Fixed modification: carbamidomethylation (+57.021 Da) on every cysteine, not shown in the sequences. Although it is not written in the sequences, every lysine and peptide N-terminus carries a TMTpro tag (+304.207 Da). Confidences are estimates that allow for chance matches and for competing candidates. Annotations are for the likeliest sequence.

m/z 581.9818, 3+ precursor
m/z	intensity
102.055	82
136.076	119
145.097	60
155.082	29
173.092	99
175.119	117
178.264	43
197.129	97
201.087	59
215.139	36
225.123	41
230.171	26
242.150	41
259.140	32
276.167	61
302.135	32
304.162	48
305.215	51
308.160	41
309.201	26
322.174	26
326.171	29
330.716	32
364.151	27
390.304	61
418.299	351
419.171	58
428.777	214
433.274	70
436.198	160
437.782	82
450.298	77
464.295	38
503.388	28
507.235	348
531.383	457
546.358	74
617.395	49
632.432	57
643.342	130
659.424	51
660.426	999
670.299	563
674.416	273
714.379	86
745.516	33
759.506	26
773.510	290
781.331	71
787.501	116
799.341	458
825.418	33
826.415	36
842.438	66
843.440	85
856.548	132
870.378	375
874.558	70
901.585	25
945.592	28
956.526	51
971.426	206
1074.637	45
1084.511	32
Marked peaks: 175.119 = y1; 276.167 = y2; 436.198 = y3; 507.235 = y4; 670.299 = y5; 799.341 = y6; 870.378 = y7; 971.426 = y8; 1084.511 = y9; 418.299 = b1; 531.383 = b2; 660.426 = b3; 773.510 = b4; 874.558 = b5; 945.592 = b6; 1074.637 = b7; 259.140 = y2-NH3; 419.171 = y3-NH3; 781.331 = y6-H2O; 856.548 = b5-H2O; 390.304 = a1; 503.388 = a2; 632.432 = a3; 745.516 = a4; 145.097 = int. TA-CO; 155.082 = int. TA-H2O; 173.092 = int. TA; 197.129 = int. LT-H2O; 201.087 = int. AE; 215.139 = int. LT; 302.135 = int. TAE; 364.151 = int. AEY; 102.055 = imm E; 136.076 = imm Y; 305.215 = cleaved tag
Best hit: LIELTAEYACTR
Certainty: very high, 99%
PTMs: only the fixed ones
Monoisotopic mass: 1742.9198 Da
Precursor mass error: +2.2 ppm
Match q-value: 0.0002
Protein's organism: Mus musculus
Neutral mass: 1742.924 Da
Residues the ladder does not order: none
Probably co-isolated: QLAGILQAPLEER [z=3] - 304.162 = y2; 546.358 = b2; 617.395 = b3; 643.342 = y5; 674.416 = b4; 714.379 = y6; 787.501 = b5; 842.438 = y7

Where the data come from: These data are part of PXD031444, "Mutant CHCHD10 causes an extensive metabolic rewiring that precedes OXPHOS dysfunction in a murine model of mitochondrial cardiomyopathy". The sample was taken from Mus musculus. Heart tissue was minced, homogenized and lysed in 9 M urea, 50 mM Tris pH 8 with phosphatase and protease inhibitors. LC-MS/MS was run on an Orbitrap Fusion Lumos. Experimental condition: material: heart. Proteolysis was carried out with trypsin. Instrument used: Orbitrap Fusion Lumos. Fragmentation used: HCD.